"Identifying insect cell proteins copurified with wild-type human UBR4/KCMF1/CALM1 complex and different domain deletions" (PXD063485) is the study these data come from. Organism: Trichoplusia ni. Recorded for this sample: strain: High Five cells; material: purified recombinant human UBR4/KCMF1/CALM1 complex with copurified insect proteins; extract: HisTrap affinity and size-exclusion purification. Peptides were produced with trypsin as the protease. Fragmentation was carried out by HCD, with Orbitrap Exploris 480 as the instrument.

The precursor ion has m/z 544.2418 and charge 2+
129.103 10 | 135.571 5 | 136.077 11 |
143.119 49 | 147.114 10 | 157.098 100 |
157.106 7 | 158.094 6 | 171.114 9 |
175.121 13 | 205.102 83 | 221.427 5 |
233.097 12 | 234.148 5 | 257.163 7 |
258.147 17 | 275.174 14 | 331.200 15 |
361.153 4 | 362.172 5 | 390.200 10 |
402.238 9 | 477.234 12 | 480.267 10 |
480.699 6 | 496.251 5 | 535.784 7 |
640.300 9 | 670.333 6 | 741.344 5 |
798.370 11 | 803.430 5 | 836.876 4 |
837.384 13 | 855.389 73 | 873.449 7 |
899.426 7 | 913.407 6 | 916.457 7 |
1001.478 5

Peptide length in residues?
A total of 10 residues.

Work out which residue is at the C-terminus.
Lysine (K)

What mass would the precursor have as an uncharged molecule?
The calculation (m/z − 1.00728) × 2 returns 1086.469 Da.

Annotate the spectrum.
147.114 -> y1; 275.174 -> y2; 390.200 -> y3; 477.234 -> y4; 640.300 -> y5; 741.344 -> y6; 798.370 -> y7; 855.389 -> y8; 233.097 -> b2; 129.103 -> y1-H2O; 257.163 -> y2-H2O; 258.147 -> y2-NH3; 362.172 -> y6-H2O(2+); 837.384 -> y8-H2O; 205.102 -> a2; 136.077 -> imm. Y

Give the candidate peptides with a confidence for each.
TMGGTYSDQK (99%)